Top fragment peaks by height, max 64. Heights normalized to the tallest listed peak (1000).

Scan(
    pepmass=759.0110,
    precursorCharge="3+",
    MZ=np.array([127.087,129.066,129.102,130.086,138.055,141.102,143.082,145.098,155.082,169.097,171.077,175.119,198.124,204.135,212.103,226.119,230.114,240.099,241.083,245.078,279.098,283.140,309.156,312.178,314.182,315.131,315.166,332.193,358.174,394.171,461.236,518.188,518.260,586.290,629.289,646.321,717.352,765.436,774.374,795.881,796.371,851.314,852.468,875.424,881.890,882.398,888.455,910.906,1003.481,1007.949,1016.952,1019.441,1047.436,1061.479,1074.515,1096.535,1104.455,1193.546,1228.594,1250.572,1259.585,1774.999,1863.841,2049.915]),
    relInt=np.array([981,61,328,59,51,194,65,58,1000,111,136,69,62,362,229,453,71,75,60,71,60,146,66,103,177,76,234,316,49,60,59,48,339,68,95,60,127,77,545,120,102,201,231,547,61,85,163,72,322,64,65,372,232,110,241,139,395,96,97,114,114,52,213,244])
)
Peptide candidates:
* GPAGETGDSGPVGPAGATGAQGEQGK + a sodium ion in place of a proton (+21.982 Da) (site open) (90%)
Neutral mass: 2274.011 Da
Fragment annotation: a2 at 127.087, int AG at 129.066, y1-H2O at 129.102, y1-NH3 at 130.086, int PA-CO at 141.102, b2 at 155.082, int PA at 169.097, a3 at 198.124, y2 at 204.135, int GAT-H2O at 212.103, b3 at 226.119, int GAT at 230.114, b4 at 283.140, y3-H2O at 314.182, int QGE at 315.131, y3-NH3 at 315.166, y3 at 332.193, int TGAQ at 358.174, b5-H2O at 394.171, y4 at 461.236, y5 at 518.260, y13++ at 586.290, y6-NH3 at 629.289, y6 at 646.321, y7 at 717.352, y8 at 774.374, b10 at 851.314, y9 at 875.424, y11 at 1003.481, y23-NH3++ at 1016.952, a12 at 1019.441, b12 at 1047.436, y12 at 1074.515, b13 at 1104.455, y14 at 1228.594, y21 at 1863.841, y23 at 2049.915

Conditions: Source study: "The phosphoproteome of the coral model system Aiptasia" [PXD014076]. Species: Exaiptasia diaphana. Sample conditions: material: whole anemones; extract: TiO2 phosphopeptide enrichment after high pH fractionation. The digestion used trypsin. The software merged each recognised isotope cluster into one peak at charge 1.